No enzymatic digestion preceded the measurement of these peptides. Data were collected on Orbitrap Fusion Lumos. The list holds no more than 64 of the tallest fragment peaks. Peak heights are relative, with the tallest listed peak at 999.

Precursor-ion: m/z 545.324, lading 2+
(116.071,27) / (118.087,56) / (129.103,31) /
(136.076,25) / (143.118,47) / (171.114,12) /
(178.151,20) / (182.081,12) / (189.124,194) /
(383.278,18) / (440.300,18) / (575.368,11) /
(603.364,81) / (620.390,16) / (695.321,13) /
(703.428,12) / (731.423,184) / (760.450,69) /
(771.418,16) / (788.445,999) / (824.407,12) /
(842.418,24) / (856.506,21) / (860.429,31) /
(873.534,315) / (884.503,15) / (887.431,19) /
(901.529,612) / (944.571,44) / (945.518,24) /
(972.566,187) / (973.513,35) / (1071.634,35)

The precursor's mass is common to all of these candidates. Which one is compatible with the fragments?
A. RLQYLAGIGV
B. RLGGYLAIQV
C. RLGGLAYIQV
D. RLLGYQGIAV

Pick D, RLLGYQGIAV. b and y ion matches: 2 for A, 3 for B, 3 for C and 9 for D.

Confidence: 0.99
Assignments: 788.45 -> b7, 901.53 -> b8, 873.53 -> a8, 189.12 -> y2, 972.57 -> b9, 731.42 -> b6, 603.36 -> b5, 760.45 -> a7, 118.09 -> y1, 944.57 -> a9, 136.08 -> imm(Y), 440.30 -> b4, 383.28 -> b3, 771.42 -> b7-17, 884.50 -> b8-17, 703.43 -> a6, 171.11 -> y2-18, 575.37 -> a5